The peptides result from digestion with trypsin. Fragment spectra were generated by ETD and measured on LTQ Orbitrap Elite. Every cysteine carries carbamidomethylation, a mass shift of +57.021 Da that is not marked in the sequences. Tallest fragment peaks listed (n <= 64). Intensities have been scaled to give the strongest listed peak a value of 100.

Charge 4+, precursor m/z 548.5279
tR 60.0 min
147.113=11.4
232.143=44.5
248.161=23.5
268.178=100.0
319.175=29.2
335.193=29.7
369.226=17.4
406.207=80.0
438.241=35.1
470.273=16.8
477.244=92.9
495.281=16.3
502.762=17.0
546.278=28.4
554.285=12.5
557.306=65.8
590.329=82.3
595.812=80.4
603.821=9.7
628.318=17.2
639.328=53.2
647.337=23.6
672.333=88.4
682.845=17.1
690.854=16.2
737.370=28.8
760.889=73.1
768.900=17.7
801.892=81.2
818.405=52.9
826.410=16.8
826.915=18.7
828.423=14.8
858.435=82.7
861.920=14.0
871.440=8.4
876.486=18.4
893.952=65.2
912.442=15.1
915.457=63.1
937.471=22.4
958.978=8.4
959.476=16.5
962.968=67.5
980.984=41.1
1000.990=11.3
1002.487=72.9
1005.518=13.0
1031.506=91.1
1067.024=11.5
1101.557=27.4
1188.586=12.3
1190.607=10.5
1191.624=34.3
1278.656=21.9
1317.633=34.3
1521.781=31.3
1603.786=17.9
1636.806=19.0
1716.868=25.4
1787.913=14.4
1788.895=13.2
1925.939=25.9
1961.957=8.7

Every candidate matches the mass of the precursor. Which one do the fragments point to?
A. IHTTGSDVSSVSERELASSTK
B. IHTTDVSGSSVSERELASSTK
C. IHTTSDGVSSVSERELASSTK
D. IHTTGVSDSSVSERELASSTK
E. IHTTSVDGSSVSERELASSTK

C, that is, IHTTSDGVSSVSERELASSTK.

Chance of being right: 0.99
Peak assignments: 147.113 y1; 248.161 y2; 335.193 y3; 232.143 z2; 319.175 z3; 406.207 z4; 477.244 z5; 590.329 z6; 438.241 z8 2+; 502.762 z9 2+; 546.278 z10 2+; 1190.607 z11; 595.812 z11 2+; 639.328 z12 2+; 682.845 z13 2+; 760.889 z15 2+; 818.405 z16 2+; 861.920 z17 2+; 912.442 z18 2+; 962.968 z19 2+; 268.178 c2; 369.226 c3; 470.273 c4; 557.306 c5; 672.333 c6; 828.423 c8; 915.457 c9; 1002.487 c10; 1101.557 c11; 1188.586 c12; 1317.633 c13; 737.370 c14 2+; 801.892 c15 2+; 858.435 c16 2+; 893.952 c17 2+; 937.471 c18 2+; 980.984 c19 2+; 1031.506 c20 2+; 876.486 z8+H; 1005.518 z9+H; 1191.624 z11+H; 1278.656 z12+H; 1521.781 z15+H; 1636.806 z16+H; 1925.939 z19+H